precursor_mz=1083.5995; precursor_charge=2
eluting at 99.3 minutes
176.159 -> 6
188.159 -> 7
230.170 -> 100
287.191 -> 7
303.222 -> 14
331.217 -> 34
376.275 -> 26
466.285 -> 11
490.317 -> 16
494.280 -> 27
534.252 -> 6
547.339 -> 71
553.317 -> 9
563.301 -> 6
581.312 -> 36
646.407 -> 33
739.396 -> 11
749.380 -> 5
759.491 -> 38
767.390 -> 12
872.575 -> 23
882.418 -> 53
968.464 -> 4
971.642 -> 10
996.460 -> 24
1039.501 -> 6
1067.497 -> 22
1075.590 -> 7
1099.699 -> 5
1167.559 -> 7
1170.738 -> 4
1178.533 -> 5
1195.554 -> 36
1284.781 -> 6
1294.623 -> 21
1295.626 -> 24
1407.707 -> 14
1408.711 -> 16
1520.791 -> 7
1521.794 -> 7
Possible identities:
1. [+229.1629]-TYSWDNAQVILVGNK[+229.1629] (near certain, 99%)
Monoisotopic mass: 2165.1886 Da | Mass error: -1.9 ppm | Bonds covered: 14 of 14 | Protein match: Ras-related protein Rab-3 (Rab3, P25228) | Location: 121-135 | Protein's organism: Drosophila melanogaster | Neutral mass: 2165.184 Da
Ions assigned:
- 230.170: tag ion
- 303.222: a1
- 331.217: b1
- 376.275: y1
- 466.285: a2
- 490.317: y2
- 494.280: b2
- 547.339: y3
- 553.317: a3
- 563.301: b3-H2O
- 581.312: b3
- 646.407: y4
- 739.396: a4
- 749.380: b4-H2O
- 759.491: y5
- 767.390: b4
- 872.575: y6
- 882.418: b5
- 968.464: a6
- 971.642: y7
- 996.460: b6
- 1039.501: a7
- 1067.497: b7
- 1099.699: y8
- 1167.559: a8
- 1170.738: y9
- 1178.533: b8-NH3
- 1195.554: b8
- 1284.781: y10
- 1294.623: b9
- 1295.626: b9 M+1
- 1407.707: b10
- 1408.711: b10 M+1
- 1520.791: b11
- 1521.794: b11 M+1

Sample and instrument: The material is from Drosophila melanogaster. Experimental condition: run type: fraction series; strain: w1118; material: thorax (skeletal muscle), male; mixed conditions: age 1 week and 8 weeks; fraction: 1. Digested with trypsin. Tandem mass spectra were obtained on Orbitrap Fusion by means of HCD fragmentation.